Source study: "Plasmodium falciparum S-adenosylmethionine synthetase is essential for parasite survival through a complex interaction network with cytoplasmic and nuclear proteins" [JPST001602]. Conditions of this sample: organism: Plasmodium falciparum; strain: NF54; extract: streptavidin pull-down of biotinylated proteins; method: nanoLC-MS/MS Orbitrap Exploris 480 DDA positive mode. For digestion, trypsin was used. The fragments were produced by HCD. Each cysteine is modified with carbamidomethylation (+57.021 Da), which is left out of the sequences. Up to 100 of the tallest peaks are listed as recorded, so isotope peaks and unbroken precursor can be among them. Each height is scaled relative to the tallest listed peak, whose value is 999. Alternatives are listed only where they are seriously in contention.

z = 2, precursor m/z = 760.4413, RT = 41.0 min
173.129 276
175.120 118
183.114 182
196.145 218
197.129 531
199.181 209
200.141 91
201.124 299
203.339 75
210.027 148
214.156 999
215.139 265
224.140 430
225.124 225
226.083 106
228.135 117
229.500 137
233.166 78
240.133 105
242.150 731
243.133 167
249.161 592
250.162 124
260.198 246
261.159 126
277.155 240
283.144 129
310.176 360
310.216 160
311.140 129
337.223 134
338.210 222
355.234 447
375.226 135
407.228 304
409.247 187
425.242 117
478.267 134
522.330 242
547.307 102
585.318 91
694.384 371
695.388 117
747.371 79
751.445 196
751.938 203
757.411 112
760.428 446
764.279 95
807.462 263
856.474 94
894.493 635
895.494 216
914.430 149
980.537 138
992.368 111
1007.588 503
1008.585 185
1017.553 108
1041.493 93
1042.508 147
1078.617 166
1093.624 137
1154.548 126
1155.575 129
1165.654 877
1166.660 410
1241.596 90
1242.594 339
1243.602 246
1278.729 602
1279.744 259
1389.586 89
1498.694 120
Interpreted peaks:
| m/z | ion |
|---|---|
| 173.129 | int. IS-CO |
| 183.114 | int. IS-H2O |
| 201.124 | int. IS |
| 214.156 | a2 |
| 224.140 | b2-H2O |
| 225.124 | b2-NH3 |
| 242.150 | b2 |
| 310.176 | y2 |
| 337.223 | b3-H2O |
| 338.210 | b3-NH3 |
| 355.234 | b3 |
| 409.247 | y3 |
| 425.242 | b4-NH3 |
| 522.330 | y4 |
| 694.384 | y6 |
| 695.388 | y6 isotope |
| 751.445 | precursor-H2O++ |
| 807.462 | y7 |
| 894.493 | y8 |
| 895.494 | y8 isotope |
| 980.537 | b10-H2O |
| 1007.588 | y9 |
| 1008.585 | y9 isotope |
| 1078.617 | y10 |
| 1093.624 | b11-H2O |
| 1165.654 | y11 |
| 1166.660 | y11 isotope |
| 1278.729 | y12 |
Rank 1: QLISALSLGDLVYK
Match probability: 0.99
Modified residues: none
Molecular formula: C70H118N16O21
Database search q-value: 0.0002
Observed mass: 1518.868 Da
Order not fixed by the main ion series: Q1-L2, G9-D10, Y13-K14